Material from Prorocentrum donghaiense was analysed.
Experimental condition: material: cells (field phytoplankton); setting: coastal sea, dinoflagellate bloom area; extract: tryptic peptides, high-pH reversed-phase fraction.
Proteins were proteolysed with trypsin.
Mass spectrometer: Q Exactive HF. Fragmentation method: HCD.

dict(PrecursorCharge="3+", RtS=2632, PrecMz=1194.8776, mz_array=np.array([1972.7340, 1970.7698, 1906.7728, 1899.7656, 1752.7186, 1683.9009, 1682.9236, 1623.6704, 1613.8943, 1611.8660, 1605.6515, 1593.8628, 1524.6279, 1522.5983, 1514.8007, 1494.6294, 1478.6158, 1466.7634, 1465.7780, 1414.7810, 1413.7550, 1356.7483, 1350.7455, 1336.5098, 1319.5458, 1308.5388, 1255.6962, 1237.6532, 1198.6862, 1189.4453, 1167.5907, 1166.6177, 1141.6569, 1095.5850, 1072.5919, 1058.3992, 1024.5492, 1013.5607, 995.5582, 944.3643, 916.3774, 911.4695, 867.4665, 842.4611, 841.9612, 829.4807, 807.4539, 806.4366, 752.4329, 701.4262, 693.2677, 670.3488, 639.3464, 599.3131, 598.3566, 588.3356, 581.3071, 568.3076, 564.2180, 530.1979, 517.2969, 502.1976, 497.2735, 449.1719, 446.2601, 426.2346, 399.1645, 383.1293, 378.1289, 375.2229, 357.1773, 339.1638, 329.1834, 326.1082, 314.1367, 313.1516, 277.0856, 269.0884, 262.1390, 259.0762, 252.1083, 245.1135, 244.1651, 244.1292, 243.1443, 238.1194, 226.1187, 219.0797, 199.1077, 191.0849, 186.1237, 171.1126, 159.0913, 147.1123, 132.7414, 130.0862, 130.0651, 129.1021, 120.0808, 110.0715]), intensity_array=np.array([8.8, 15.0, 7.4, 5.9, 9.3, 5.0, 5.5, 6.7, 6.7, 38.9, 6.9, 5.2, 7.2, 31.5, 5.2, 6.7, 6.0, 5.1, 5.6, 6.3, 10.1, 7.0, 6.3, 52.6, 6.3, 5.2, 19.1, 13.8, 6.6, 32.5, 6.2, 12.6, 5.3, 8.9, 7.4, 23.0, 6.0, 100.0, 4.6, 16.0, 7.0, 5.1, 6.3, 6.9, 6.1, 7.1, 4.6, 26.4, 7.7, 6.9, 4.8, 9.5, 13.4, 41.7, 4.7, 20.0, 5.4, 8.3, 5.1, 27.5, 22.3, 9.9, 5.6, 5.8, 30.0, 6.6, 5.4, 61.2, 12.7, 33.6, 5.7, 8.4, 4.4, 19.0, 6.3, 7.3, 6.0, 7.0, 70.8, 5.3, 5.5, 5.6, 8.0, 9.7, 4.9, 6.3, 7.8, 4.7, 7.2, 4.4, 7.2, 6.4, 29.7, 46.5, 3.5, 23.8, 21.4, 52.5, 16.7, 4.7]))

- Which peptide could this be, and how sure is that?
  {"NNGGGFYNHNMFWTEMAPTGTGGKPSGALAAAIDK": "90%"}

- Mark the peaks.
    1013.5607 y11
  262.1390 y2
  383.1293 b5-NH3
  1336.5098 b12-NH3
  129.1021 y1-H2O
  147.1123 y1
  1611.8660 y18
  375.2229 y3
  1189.4453 b11-NH3
  1522.5983 b13-NH3
  446.2601 y4
  159.0913 imm(W)
  530.1979 b6-NH3
  806.4366 y18++
  130.0862 y1-NH3
  1058.3992 b10-NH3
  517.2969 y5
  588.3356 y6
  1255.6962 y14
  326.1082 b4-NH3
  120.0808 imm(F)
  944.3643 b9-NH3
  1413.7550 y16
  244.1292 y2-H2O
  313.1516 int(PSGA)
  186.1237 int(GK)
  199.1077 int(PT)
  829.4807 y9
  1356.7483 y15
  269.0884 b3-NH3
  842.4611 y19++ isotope
  1198.6862 y13
  426.2346 int(PSGAL)
  171.1126 int(PT-CO)
  841.9612 y19++
  357.1773 int(PTGT)
  245.1135 y2-NH3
  497.2735 int(PSGALA)
  252.1083 int(NH)
  1141.6569 y12
  1514.8007 y17
  1593.8628 y18-H2O
  243.1443 int(GGK)
  693.2677 b7-NH3
  110.0715 imm(H)
  995.5582 y11-H2O
  329.1834 int(SGAL)

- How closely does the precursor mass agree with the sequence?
  Theoretical m/z 1194.8892; mass error -9.7 ppm.

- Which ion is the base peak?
  m/z 1013.5607 is identified as y11, representing the last 11 residues (PSGALAAAIDK), charge 1+.